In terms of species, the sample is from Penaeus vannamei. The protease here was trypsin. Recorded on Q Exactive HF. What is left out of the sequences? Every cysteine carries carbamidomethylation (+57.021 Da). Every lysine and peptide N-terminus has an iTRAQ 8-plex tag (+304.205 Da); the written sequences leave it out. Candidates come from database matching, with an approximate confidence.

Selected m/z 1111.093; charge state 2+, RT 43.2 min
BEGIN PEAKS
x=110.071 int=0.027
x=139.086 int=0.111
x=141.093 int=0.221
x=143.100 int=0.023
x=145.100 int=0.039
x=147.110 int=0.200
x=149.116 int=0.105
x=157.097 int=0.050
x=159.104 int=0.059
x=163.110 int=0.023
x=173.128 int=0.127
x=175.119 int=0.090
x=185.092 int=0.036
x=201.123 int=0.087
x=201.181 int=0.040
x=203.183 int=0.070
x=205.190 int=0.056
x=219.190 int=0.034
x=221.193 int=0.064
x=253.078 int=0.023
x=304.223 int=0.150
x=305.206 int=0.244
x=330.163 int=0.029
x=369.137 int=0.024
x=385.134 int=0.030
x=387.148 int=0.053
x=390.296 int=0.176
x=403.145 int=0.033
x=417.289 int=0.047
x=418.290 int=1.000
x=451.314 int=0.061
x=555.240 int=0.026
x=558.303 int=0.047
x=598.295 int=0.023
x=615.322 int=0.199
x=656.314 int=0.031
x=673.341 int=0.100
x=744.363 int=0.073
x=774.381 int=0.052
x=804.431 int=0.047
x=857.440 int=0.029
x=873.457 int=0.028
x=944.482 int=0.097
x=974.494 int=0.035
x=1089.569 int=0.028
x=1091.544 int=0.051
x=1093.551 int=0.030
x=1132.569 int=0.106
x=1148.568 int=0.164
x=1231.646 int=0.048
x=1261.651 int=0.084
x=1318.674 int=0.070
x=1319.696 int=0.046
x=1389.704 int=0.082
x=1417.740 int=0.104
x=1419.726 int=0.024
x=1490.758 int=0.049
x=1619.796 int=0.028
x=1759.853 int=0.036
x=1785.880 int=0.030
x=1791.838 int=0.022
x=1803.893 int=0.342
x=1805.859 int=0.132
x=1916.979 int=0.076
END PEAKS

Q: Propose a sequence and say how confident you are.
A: LPSSDVSVGTTVTPTGWGR
Confidence: 99%

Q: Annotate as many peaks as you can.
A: 418.290 -> b1, 1803.893 -> y18, 390.296 -> a1, 173.128 -> internal-TV-CO, 1132.569 -> y11, 1417.740 -> y14, 673.341 -> y6, 175.119 -> y1, 201.123 -> internal-TV, 1318.674 -> y13, 387.148 -> internal-PSSD, 774.381 -> y7, 157.097 -> internal-VG, 1231.646 -> y12, 804.431 -> b5, 185.092 -> internal-PS, 974.494 -> y9, 656.314 -> y6-NH3, 1785.880 -> y18-H2O, 1619.796 -> y16, 873.457 -> y8

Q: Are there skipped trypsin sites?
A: The peptide contains none.

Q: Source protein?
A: Chymotrypsin BI (Q00871), residues 153 to 171 (not unique: other genes encoding it, 1).